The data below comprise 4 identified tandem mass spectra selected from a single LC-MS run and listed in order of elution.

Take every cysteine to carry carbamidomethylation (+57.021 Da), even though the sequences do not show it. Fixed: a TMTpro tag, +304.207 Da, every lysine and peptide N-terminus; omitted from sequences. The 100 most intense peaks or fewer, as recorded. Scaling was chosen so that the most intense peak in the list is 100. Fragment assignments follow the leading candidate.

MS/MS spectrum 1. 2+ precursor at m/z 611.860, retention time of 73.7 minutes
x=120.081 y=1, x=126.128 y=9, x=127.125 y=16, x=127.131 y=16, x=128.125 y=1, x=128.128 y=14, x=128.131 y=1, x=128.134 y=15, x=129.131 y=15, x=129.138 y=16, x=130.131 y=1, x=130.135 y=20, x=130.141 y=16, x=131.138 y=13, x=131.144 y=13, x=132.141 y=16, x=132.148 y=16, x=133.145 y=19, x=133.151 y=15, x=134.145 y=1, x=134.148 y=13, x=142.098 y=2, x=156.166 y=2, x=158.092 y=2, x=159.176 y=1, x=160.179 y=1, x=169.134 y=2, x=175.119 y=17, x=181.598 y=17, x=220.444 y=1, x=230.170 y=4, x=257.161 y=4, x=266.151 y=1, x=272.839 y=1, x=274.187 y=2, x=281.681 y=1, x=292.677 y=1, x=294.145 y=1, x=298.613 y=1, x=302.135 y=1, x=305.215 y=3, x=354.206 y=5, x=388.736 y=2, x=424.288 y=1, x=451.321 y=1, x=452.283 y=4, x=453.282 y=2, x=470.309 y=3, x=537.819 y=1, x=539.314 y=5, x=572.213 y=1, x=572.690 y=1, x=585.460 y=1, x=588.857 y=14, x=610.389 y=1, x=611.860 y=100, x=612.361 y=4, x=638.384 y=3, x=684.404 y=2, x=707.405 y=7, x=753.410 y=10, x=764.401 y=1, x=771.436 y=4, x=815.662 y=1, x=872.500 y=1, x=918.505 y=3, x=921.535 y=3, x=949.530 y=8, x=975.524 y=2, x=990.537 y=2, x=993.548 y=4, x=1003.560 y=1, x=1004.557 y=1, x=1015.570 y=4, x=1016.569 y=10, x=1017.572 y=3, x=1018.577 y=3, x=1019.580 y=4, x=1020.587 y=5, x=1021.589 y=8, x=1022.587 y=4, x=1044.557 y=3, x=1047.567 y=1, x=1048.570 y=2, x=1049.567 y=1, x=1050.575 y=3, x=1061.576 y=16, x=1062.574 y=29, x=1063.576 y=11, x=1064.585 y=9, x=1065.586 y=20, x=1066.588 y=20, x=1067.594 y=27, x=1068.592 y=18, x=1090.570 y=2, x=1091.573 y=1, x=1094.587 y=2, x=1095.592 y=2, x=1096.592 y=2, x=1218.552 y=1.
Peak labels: 175.119 (y1 +R); 274.187 (y2 +V); 470.309 (y4 +PV); 684.404 (y6 +VS(fo)); 771.436 (y7 +S); 452.283 (b1 +F); 539.314 (b2 +S); 638.384 (b3 +V); 753.410 (b4 +S(fo)); 949.530 (b6 +PV); 158.092 (y1-NH3); 257.161 (y2-NH3); 424.288 (a1); 921.535 (a6); 611.860 (p²⁺); 302.135 (internal SVS(fo)); 120.081 (imm. F); 305.215 (tag ion); 126.128 (reporter ion); 127.125 (reporter ion); 127.131 (reporter ion); 128.125 (reporter ion); 128.128 (reporter ion); 128.131 (reporter ion); 128.134 (reporter ion); 129.131 (reporter ion); 129.138 (reporter ion); 130.131 (reporter ion); 130.135 (reporter ion); 130.141 (reporter ion); 131.138 (reporter ion); 131.144 (reporter ion); 132.141 (reporter ion); 132.148 (reporter ion); 133.145 (reporter ion); 133.151 (reporter ion); 134.145 (reporter ion); 134.148 (reporter ion); 453.282 (b1+i); 612.361 (p²⁺+i)
Suggested sequence: FSVS(fo)PVVR [strong, 90%]
Protein: Elongation factor 2 (Eef2, P58252) | Residues the ladder does not order: P5-V6

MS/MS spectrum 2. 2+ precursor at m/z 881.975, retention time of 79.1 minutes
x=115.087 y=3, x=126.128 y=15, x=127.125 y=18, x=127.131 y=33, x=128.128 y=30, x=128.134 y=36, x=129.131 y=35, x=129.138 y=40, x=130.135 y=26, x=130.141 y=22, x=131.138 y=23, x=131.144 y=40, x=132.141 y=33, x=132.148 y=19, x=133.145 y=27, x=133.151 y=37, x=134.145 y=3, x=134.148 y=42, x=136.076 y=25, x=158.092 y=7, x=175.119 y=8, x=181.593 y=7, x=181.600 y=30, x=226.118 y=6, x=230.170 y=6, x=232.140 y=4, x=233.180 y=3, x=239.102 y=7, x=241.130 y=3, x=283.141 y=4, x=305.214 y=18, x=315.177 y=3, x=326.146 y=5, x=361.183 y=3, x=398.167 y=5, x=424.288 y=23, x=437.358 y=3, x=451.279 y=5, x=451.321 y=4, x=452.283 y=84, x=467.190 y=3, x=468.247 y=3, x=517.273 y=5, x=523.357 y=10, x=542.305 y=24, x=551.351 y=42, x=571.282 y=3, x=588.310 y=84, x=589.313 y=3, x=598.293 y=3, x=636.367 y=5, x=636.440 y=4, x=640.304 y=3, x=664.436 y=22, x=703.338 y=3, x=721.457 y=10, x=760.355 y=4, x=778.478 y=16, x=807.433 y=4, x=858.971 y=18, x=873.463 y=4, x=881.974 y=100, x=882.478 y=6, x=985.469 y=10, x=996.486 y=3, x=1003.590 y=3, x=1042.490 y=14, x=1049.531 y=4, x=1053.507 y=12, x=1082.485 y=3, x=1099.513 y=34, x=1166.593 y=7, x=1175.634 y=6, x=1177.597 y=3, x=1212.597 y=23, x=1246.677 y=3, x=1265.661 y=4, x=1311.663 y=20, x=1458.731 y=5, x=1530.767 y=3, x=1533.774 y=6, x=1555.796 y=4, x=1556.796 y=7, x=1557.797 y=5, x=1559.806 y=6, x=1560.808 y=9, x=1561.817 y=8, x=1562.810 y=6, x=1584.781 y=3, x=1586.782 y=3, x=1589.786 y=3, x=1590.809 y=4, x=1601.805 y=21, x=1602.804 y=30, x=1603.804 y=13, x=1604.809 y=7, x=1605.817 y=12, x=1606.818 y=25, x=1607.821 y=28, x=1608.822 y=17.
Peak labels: 175.119 (y1 +R); 232.140 (y2 +G); 361.183 (y3 +T(fo)); 517.273 (y5 +GV); 588.310 (y6 +A); 703.338 (y7 +D); 760.355 (y8 +G); 985.469 (y10 +PQ); 1042.490 (y11 +G); 1099.513 (y12 +G); 1212.597 (y13 +I); 1311.663 (y14 +V); 452.283 (b1 +F); 551.351 (b2 +V); 664.436 (b3 +I); 721.457 (b4 +G); 778.478 (b5 +G); 1003.590 (b7 +PQ); 1175.634 (b9 +GD); 1246.677 (b10 +A); 158.092 (y1-NH3); 571.282 (y6-NH3); 1082.485 (y12-NH3); 598.293 (y13-NH3²⁺); 424.288 (a1); 523.357 (a2); 636.440 (a3); 873.463 (p-NH3²⁺); 881.974 (p²⁺); 226.118 (internal PQ); 283.141 (internal GPQ); 398.167 (internal PQGD); 305.214 (tag ion); 126.128 (reporter ion); 127.125 (reporter ion); 127.131 (reporter ion); 128.128 (reporter ion); 128.134 (reporter ion); 129.131 (reporter ion); 129.138 (reporter ion); 130.135 (reporter ion); 130.141 (reporter ion); 131.138 (reporter ion); 131.144 (reporter ion); 132.141 (reporter ion); 132.148 (reporter ion); 133.145 (reporter ion); 133.151 (reporter ion); 134.145 (reporter ion); 134.148 (reporter ion); 589.313 (y6+i); 882.478 (p²⁺+i)
Suggested sequence: FVIGGPQGDAGVT(fo)GR [strong, 90%]
Protein: S-adenosylmethionine synthase isoform type-1 (Mat1a, Q91X83) | Residues the ladder does not order: P6-Q7, G11-V12

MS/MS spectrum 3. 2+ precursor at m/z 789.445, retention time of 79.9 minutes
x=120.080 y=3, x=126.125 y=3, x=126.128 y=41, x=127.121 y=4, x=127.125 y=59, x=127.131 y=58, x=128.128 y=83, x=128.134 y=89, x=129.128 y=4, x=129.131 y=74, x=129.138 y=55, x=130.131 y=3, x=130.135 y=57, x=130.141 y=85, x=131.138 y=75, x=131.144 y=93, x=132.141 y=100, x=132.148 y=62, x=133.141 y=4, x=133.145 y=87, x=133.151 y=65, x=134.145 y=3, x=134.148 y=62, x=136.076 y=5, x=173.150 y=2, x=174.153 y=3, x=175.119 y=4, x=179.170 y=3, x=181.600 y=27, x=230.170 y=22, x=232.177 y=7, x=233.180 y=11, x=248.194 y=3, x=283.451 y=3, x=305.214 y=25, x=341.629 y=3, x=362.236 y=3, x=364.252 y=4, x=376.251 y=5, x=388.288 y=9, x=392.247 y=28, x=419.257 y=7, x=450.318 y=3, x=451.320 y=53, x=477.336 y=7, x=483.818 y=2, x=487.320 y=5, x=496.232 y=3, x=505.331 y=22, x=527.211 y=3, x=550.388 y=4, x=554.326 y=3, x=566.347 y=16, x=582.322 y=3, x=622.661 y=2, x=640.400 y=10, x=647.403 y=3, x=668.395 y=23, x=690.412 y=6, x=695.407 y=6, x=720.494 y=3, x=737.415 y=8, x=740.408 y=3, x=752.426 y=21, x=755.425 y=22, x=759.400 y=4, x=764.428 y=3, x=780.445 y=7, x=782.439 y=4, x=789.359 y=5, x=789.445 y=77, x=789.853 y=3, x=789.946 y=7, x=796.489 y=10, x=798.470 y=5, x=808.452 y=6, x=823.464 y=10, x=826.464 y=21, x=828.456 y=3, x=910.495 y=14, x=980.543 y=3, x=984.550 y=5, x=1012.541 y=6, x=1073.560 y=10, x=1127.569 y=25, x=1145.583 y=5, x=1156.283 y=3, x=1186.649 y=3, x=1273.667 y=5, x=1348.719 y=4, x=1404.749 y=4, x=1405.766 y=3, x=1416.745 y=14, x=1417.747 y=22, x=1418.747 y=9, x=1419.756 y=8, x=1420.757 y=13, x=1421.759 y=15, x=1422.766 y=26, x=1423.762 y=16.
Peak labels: 451.320 (y1 +K); 566.347 (y2 +D); 752.426 (y3 +W); 823.464 (y4 +A); 910.495 (y5 +S); 1073.560 (y6 +Y); 1186.649 (y7 +L); 392.247 (b1 +S); 505.331 (b2 +L); 668.395 (b3 +Y); 755.425 (b4 +S); 826.464 (b5 +A); 1012.541 (b6 +W); 1127.569 (b7 +D); 487.320 (b2-H2O); 737.415 (b4-H2O); 808.452 (b5-H2O); 364.252 (a1); 477.336 (a2); 640.400 (a3); 798.470 (a5); 984.550 (a6); 780.445 (p-H2O²⁺); 789.445 (p²⁺); 136.076 (imm. Y); 305.214 (tag ion); 126.125 (reporter ion); 126.128 (reporter ion); 127.121 (reporter ion); 127.125 (reporter ion); 127.131 (reporter ion); 128.128 (reporter ion); 128.134 (reporter ion); 129.128 (reporter ion); 129.131 (reporter ion); 129.138 (reporter ion); 130.131 (reporter ion); 130.135 (reporter ion); 130.141 (reporter ion); 131.138 (reporter ion); 131.144 (reporter ion); 132.141 (reporter ion); 132.148 (reporter ion); 133.141 (reporter ion); 133.145 (reporter ion); 133.151 (reporter ion); 134.145 (reporter ion); 134.148 (reporter ion); 789.946 (p²⁺+i)
Suggested sequence: SLYSAWDK [very strong, 99%]
Protein: Methanethiol oxidase (Selenbp1, P17563) | Peptide ends: one end was not made by the enzyme | Residues the ladder does not order: none

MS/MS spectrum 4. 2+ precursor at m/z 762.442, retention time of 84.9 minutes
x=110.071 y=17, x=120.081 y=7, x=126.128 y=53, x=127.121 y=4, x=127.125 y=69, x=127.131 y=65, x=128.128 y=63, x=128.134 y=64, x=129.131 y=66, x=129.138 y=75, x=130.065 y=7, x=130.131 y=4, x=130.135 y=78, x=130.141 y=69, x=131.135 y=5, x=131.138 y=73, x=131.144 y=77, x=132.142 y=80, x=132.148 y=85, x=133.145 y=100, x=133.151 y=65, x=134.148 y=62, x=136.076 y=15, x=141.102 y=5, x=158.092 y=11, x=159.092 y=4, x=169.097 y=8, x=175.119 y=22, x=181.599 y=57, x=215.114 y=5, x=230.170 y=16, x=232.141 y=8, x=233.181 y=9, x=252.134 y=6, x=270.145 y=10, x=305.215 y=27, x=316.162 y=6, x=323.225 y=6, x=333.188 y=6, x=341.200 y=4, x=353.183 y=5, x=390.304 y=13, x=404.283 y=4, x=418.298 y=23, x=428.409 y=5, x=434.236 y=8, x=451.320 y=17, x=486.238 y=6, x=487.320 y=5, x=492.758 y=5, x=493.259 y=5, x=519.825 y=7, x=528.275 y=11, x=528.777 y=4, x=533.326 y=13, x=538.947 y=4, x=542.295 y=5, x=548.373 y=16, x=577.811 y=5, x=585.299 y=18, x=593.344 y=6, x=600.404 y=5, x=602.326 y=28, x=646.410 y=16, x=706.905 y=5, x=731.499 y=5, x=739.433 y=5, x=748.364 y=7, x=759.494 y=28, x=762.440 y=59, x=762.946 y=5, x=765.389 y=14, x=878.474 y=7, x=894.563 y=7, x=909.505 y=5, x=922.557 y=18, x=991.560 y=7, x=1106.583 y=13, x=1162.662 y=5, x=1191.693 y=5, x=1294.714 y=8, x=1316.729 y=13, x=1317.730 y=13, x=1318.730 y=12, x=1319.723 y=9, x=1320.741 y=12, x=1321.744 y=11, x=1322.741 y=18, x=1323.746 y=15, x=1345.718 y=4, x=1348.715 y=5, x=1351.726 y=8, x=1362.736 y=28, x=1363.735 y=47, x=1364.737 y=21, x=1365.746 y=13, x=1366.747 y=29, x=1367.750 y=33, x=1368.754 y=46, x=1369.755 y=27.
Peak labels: 175.119 (y1 +R); 232.141 (y2 +G); 333.188 (y3 +T); 434.236 (y4 +T); 602.326 (y6 +PA); 765.389 (y7 +Y); 878.474 (y8 +L); 991.560 (y9 +I); 1106.583 (y10 +S(fo)); 418.298 (b1 +L); 533.326 (b2 +S(fo)); 646.410 (b3 +I); 759.494 (b4 +L); 922.557 (b5 +Y); 1191.693 (b8 +PAT); 158.092 (y1-NH3); 215.114 (y2-NH3); 316.162 (y3-NH3); 585.299 (y6-NH3); 748.364 (y7-NH3); 390.304 (a1); 731.499 (a4); 894.563 (a5); 762.440 (p²⁺); 252.134 (internal PAT-H2O); 270.145 (internal PAT); 136.076 (imm. Y); 305.215 (tag ion); 126.128 (reporter ion); 127.121 (reporter ion); 127.125 (reporter ion); 127.131 (reporter ion); 128.128 (reporter ion); 128.134 (reporter ion); 129.131 (reporter ion); 129.138 (reporter ion); 130.131 (reporter ion); 130.135 (reporter ion); 130.141 (reporter ion); 131.135 (reporter ion); 131.138 (reporter ion); 131.144 (reporter ion); 132.142 (reporter ion); 132.148 (reporter ion); 133.145 (reporter ion); 133.151 (reporter ion); 134.148 (reporter ion); 762.946 (p²⁺+i)
Suggested sequence: LS(fo)ILYPATTGR [strong, 90%]
Protein: Peroxiredoxin-6 (Prdx6, O08709) | Residues the ladder does not order: P6-A7

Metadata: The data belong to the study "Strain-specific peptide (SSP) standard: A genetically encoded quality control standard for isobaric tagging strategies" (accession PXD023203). The sample was prepared from Mus musculus. Mouse liver proteins digested with trypsin, peptides labelled with TMTpro 16-plex, pooled 1:1 across channels, C18 SPE; Orbitrap Eclipse LC-MS with hrMS2, SPS-MS3 or RTS-MS3 acquisition, with or without FAIMS. Experimental condition: material: liver; mixed channels: liver from 8 mouse strains (129S1/SvImJ, A/J, C57BL/6J, CAST/EiJ, NOD/ShiLtJ, NZO/HlLtJ, PWK/PhJ, WSB/EiJ). Peptides were produced with trypsin as the protease. Instrument and fragmentation method: Orbitrap Eclipse, HCD.